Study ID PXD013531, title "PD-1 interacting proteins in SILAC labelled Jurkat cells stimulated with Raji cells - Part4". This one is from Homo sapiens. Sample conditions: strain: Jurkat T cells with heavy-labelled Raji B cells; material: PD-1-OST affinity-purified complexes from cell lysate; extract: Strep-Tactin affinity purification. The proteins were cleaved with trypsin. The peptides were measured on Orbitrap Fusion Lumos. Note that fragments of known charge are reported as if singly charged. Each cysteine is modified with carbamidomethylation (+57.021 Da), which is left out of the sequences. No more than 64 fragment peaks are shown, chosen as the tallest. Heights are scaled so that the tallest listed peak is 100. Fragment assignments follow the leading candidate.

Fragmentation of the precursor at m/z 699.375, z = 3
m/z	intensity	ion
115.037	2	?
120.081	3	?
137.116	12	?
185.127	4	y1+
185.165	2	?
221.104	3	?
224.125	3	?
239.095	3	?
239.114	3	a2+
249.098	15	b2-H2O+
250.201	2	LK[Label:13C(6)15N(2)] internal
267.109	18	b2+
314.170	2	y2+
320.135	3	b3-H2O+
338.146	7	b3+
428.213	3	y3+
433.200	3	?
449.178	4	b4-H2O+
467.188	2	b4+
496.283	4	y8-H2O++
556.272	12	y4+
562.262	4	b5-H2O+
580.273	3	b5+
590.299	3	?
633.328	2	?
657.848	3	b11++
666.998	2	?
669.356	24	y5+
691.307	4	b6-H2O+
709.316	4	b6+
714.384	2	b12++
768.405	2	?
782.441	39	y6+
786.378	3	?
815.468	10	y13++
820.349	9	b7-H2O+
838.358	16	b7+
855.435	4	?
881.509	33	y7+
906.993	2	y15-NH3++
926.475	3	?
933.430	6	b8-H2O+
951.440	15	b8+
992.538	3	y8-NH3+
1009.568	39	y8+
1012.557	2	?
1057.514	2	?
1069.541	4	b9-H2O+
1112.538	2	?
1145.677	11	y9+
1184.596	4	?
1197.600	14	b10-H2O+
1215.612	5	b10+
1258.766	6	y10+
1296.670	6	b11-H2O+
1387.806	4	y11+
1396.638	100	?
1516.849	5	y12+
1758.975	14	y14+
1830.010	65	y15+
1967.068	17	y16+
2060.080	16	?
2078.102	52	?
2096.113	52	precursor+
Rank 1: EHAELEELK[Label:13C(6)15N(2)]QVLLQNER[Label:13C(6)15N(4)]
Posterior probability: 99%
Modifications: a heavy SILAC label on K9 and a heavy SILAC label on R17
Calculated monoisotopic mass: 2095.1029 Da
Explained intensity: 69%
Bonds covered: 16 of 16
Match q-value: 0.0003
Taxon: Homo sapiens
Neutral mass: 2095.103 Da
Order not fixed by the main ion series: none